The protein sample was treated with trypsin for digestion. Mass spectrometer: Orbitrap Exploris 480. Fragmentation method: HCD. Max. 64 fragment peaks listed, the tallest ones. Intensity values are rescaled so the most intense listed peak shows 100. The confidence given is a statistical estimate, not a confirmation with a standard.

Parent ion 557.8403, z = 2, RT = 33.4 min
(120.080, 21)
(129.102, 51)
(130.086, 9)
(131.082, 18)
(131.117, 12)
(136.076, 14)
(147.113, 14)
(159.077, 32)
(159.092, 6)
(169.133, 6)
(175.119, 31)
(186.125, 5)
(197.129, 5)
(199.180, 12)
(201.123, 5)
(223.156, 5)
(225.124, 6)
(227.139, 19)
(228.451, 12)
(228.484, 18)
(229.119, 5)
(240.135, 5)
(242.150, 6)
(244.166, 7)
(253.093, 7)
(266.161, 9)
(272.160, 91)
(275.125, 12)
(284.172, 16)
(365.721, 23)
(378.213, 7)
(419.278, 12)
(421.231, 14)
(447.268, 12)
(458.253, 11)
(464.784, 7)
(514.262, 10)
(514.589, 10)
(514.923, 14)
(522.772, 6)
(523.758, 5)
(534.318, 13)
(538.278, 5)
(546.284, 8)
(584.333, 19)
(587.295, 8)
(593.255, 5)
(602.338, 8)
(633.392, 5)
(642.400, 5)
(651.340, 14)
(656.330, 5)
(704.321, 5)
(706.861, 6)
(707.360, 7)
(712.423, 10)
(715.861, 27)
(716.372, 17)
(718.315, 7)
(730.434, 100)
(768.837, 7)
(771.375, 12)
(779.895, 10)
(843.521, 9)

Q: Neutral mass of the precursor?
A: 1113.666 Da, from (m/z − 1.00728) × 2.

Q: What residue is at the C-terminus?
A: Lysine, i.e. K.

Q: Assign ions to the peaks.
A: 147.11 = y1 +K, 284.17 = y2 +H, 421.23 = y3 +H, 534.32 = y4 +L, 730.43 = y6 +PV, 365.72 = y6²⁺, 843.52 = y7 +L, 159.08 = b2 +SA, 272.16 = b3 +L, 129.10 = y1-H2O, 130.09 = y1-NH3, 266.16 = y2-H2O, 131.08 = a2, 244.17 = a3, 447.27 = int(PVLH), 584.33 = int(PVLHH)

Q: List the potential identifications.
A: {"SALLPVLHHK": "99%"}